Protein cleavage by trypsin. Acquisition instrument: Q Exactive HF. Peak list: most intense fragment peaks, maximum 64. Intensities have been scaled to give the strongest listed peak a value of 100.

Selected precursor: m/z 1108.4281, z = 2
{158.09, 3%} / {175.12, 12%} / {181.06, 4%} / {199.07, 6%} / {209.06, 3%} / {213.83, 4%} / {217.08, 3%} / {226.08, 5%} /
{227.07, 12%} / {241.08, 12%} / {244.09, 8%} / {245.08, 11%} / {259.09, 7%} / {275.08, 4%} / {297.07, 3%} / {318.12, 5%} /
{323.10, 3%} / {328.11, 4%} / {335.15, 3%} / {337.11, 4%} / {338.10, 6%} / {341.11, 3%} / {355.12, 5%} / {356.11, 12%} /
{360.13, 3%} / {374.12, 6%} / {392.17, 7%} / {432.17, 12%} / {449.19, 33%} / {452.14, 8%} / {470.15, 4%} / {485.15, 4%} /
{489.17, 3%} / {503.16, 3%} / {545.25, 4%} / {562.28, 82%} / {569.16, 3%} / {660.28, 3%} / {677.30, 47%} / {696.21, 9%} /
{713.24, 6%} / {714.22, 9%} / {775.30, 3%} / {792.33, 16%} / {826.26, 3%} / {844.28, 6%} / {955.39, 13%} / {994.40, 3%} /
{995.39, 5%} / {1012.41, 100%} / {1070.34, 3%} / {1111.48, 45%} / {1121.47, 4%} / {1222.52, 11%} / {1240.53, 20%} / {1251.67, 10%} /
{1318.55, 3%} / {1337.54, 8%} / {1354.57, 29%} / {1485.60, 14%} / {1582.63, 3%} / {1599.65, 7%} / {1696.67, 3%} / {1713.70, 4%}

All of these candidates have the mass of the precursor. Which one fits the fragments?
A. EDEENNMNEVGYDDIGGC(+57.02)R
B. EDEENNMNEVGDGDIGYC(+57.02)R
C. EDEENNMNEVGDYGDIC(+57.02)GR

Candidate A: EDEENNMNEVGYDDIGGC(+57.02)R. Matching the b and y ions to the spectrum gives 18 for A, 13 for B and 14 for C.

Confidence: 99%
Peak identities:
158.09  y1-NH3
175.12  y1
217.08  a2
226.08  int EN-H2O
227.07  b2-H2O
241.08  int EE-H2O
244.09  int EN
245.08  b2
259.09  int EE
275.08  int GGC(+57.02)
318.12  y2-NH3
335.15  y2
356.11  b3-H2O
360.13  int NNM
374.12  b3
392.17  y3
432.17  y4-NH3
449.19  y4
485.15  b4-H2O
489.17  int ENNM
503.16  b4
545.25  y5-NH3
562.28  y5
660.28  y6-NH3
677.30  y6
713.24  b6-H2O
714.22  b6-NH3
775.30  y7-NH3
792.33  y7
844.28  b7-H2O
955.39  y8
994.40  y9-H2O
995.39  y9-NH3
1012.41  y9
1111.48  y10
1222.52  y11-H2O
1240.53  y11
1337.54  y12-NH3
1354.57  y12
1485.60  y13
1582.63  y14-NH3
1599.65  y14
1696.67  y15-NH3
1713.70  y15